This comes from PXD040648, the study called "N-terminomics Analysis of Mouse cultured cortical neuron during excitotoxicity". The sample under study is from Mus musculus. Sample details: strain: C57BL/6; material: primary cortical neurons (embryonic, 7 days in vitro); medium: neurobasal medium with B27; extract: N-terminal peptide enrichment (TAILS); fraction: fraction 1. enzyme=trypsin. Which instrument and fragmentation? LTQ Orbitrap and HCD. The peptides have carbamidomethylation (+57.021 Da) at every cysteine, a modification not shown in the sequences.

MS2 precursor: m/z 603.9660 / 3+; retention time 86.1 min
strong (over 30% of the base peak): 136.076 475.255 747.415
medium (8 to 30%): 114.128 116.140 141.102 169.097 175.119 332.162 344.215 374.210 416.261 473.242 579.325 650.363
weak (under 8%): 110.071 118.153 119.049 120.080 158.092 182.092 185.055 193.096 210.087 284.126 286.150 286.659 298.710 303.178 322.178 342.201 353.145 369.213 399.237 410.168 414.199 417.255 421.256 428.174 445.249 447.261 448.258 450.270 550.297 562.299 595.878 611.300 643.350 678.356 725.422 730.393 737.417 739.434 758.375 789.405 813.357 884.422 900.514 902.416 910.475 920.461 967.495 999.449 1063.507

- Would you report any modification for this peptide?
  Yes. On the peptide: dimethylation on the N-terminus.

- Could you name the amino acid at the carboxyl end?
  Arginine [R].

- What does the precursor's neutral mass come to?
  1808.876 Da [(m/z − 1.00728) × 3].

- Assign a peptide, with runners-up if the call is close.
  * (+28.03)-LAEMPADSGYPAYLGAR, 0.90

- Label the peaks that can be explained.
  [(747.415, "y7"), (136.076, "immonium Y"), (579.325, "y5"), (650.363, "y6"), (175.119, "y1"), (169.097, "internal-PA"), (332.162, "internal-YPA"), (374.210, "y7^2+"), (114.128, "a1"), (141.102, "internal-PA-28"), (416.261, "y4"), (473.242, "b4"), (303.178, "y3"), (284.126, "internal-PAD"), (342.201, "b3"), (428.174, "internal-PADSG"), (445.249, "a4"), (286.150, "y3-17"), (967.495, "y9"), (910.475, "y8"), (158.092, "y1-17"), (730.393, "y7-17"), (399.237, "y4-17"), (562.299, "y5-17")]

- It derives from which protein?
  V-type proton ATPase catalytic subunit A (Atp6v1a, P50516), residues 365 to 381.

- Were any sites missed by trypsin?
  Missed cleavages: none.